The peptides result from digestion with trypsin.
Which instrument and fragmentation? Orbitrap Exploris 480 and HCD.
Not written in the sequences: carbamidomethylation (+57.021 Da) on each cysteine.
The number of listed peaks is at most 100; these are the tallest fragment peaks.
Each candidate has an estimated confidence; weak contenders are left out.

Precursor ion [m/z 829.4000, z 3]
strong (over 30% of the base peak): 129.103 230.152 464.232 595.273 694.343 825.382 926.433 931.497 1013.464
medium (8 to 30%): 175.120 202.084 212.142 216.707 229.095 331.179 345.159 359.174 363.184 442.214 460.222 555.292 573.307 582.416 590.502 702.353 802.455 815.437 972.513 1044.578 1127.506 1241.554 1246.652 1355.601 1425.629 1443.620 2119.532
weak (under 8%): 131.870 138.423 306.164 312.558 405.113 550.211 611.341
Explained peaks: 595.27 [y5]; 694.34 [y6]; 825.38 [y7]; 1013.46 [y9]; 926.43 [y8]; 931.50 [b9]; 230.15 [b2]; 464.23 [y4]; 363.18 [y3]; 1127.51 [y10]; 1044.58 [b10]; 1241.55 [y11]; 802.46 [b8]; 359.17 [internal PGGF]; 460.22 [internal PGGFT]; 1355.60 [y12]; 175.12 [y1]; 573.31 [internal PGGFTI]; 212.14 [b2-H2O]; 229.10 [internal NN]; 202.08 [internal SN]; 306.16 [y2]
Likeliest peptide: TKPGGFTIEISNNNSTMVMTGMR, 0.98
Precursor error: +0.7 ppm; Bonds covered: 16 of 22; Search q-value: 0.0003; Cleavage: one end was not made by the enzyme; Residues whose order the peaks leave open: T1-K2, P3-I8